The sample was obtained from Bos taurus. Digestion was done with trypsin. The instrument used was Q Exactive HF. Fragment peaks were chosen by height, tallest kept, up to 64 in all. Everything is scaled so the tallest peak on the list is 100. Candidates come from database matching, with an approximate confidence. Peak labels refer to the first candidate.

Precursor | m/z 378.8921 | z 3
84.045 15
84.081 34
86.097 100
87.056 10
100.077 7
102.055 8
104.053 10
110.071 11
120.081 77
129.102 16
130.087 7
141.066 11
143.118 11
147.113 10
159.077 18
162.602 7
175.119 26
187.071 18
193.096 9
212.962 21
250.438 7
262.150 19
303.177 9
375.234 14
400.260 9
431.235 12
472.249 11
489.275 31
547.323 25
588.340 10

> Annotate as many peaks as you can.
m/z 175.119: y1 +R
m/z 262.150: y2 +S
m/z 375.234: y3 +I
m/z 489.275: y4 +N
m/z 588.340: y5 +V
m/z 547.323: b5
m/z 472.249: y4-NH3
m/z 84.081: immonium K-NH3
m/z 86.097: immonium L/I
m/z 87.056: immonium N
m/z 120.081: immonium F

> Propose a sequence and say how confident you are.
KTAVFVNISR
Confidence in the match: 0.99
Could also be: n/a